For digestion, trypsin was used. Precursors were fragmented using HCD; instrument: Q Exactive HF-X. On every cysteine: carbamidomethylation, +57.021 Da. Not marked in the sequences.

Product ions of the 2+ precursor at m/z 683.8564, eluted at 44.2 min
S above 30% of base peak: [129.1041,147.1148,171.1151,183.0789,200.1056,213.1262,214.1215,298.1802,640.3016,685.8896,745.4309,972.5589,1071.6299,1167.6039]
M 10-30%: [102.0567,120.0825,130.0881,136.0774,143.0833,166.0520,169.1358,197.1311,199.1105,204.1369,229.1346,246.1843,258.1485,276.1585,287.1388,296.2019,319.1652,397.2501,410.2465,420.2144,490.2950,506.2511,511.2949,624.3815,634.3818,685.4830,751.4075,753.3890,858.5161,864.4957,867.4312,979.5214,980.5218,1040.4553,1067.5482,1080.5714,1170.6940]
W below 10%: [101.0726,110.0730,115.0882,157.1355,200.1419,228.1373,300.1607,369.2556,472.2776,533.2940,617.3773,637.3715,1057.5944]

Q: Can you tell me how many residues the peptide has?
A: Number of residues: 12.

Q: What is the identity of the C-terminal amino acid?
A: Lysine, i.e. K.

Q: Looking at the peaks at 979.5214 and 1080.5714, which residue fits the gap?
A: Delta = 101.0500; match: threonine (T) (residue mass 101.0477).

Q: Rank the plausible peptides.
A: AQSTDINFTIEK (confidence 99%)

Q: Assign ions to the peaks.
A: 101.0726 imm. Q | 102.0567 imm. E | 120.0825 imm. F | 129.1041 y1-H2O | 130.0881 y1-NH3 | 147.1148 y1 | 183.0789 b2-NH3 | 200.1056 b2 | 258.1485 y2-H2O | 276.1585 y2 | 287.1388 b3 | 472.2776 y4-H2O | 490.2950 y4 | 751.4075 y6 | 864.4957 y7 | 979.5214 y8 | 980.5218 y8 isotope | 1080.5714 y9 | 1167.6039 y10